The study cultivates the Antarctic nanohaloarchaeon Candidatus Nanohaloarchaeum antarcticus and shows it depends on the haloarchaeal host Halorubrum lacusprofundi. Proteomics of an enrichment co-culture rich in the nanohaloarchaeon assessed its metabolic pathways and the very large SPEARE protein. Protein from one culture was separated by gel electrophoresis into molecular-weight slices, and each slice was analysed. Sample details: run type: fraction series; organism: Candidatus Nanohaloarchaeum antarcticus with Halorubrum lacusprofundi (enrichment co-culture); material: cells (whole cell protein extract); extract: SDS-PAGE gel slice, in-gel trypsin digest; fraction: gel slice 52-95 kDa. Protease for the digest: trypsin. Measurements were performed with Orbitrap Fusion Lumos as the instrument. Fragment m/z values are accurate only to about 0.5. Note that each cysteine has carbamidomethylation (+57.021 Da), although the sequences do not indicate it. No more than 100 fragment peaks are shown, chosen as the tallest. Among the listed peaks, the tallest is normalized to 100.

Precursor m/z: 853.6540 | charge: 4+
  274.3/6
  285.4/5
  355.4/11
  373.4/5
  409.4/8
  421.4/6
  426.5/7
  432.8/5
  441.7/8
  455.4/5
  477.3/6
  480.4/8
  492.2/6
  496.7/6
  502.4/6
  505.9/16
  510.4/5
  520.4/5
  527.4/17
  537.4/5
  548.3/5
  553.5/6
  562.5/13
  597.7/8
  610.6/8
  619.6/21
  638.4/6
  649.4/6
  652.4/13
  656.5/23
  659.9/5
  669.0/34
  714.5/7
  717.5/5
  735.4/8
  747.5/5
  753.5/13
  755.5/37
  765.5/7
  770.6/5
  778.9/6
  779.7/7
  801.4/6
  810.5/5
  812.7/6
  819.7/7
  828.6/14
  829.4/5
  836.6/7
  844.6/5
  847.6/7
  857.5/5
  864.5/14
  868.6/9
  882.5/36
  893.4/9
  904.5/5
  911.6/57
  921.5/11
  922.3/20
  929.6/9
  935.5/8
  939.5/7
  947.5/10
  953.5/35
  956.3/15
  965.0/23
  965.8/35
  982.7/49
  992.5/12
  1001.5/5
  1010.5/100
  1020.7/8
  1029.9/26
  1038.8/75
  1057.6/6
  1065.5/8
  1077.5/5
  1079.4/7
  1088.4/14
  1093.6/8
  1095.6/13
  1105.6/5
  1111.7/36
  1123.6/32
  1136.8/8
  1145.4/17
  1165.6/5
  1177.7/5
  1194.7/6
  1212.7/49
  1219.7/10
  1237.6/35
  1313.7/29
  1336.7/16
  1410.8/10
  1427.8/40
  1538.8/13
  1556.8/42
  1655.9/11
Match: AAHEAGDTEAGLNVFSGEVENTTEAGVVETAHAK
Reliability: 99%
Mods: none | Precursor error: +0.2 ppm | Share of listed intensity explained: 75% | Backbone bonds with an ion: 26 of 33 | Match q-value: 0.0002 | Neutral mass: 3410.587 Da | Order not fixed by the main ion series: A1-A5, G26-V27, H32-K34
Explained peaks: 1010.5 (b11), 1038.8 (y20²⁺), 911.6 (y9), 982.7 (y10), 1212.7 (y12), 1556.8 (y15), 1427.8 (y14), 755.5 (y7), 1111.7 (y11), 882.5 (b9), 1237.6 (b13), 953.5 (b10), 669.0 (b14²⁺), 1123.6 (b12), 1313.7 (y13), 656.5 (y6), 965.0 (y19²⁺), 619.6 (b13²⁺), 1145.4 (y22²⁺), 527.4 (y5), 1336.7 (b14), 505.9 (b11²⁺), 828.6 (y16²⁺), 864.5 (b9-H2O), 1088.4 (y21²⁺), 562.5 (b12²⁺), 1095.6 (a12), 1538.8 (y15-H2O), 652.4 (b7), 753.5 (b8), 992.5 (b11-H2O), 921.5 (y18²⁺), 1655.9 (y16), 355.4 (y3), 1410.8 (y14-NH3), 1219.7 (b13-H2O), 893.4 (y17²⁺), 441.7 (b9²⁺), 1093.6 (y11-H2O), 409.4 (b4 or y4-NH3), 735.4 (b8-H2O), 935.5 (b10-H2O), 480.4 (b5), 426.5 (y4), 836.6 (y8-H2O), 714.5 (y14²⁺), 1194.7 (y12-H2O), 477.3 (b10²⁺), 638.4 (y6-H2O), 778.9 (y15²⁺), 1105.6 (b12-H2O), 537.4 (b6), 510.4 (y5-NH3)